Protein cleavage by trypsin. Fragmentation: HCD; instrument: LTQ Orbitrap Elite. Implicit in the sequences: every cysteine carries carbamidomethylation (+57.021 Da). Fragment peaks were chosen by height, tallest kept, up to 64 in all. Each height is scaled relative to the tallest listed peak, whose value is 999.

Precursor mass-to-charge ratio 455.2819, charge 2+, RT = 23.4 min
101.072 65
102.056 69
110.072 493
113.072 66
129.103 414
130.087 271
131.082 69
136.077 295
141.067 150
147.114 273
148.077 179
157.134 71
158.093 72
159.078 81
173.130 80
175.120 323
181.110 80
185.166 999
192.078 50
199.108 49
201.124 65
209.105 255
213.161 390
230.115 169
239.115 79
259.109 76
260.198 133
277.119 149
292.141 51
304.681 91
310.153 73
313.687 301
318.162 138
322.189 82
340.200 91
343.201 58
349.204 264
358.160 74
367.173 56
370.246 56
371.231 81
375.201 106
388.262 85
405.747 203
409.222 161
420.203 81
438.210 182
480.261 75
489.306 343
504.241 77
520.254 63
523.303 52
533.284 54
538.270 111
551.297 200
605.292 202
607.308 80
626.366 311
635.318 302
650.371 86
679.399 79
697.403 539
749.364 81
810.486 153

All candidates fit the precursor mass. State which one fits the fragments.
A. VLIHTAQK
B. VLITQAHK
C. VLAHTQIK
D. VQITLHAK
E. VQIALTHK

Final answer: C, VLAHTQIK.

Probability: 99%
Peak assignments: immonium Q = 101.072; immonium H = 110.072; y1-H2O = 129.103; y1-NH3 = 130.087; y1 = 147.114; int. AH-CO = 181.110; a2 = 185.166; int. AH = 209.105; b2 = 213.161; int. TQ = 230.115; int. HT = 239.115; y2 = 260.198; int. AHT-H2O = 292.141; y5-H2O²⁺ = 304.681; int. AHT = 310.153; y5²⁺ = 313.687; int. LAH = 322.189; y6-H2O²⁺ = 340.200; int. TQI = 343.201; y6²⁺ = 349.204; int. HTQ = 367.173; y3-H2O = 370.246; y3-NH3 = 371.231; y3 = 388.262; y7²⁺ = 405.747; int. AHTQ = 438.210; int. HTQI = 480.261; y4 = 489.306; y5 = 626.366; b6 = 650.371; y6-H2O = 679.399; y6 = 697.403; y7 = 810.486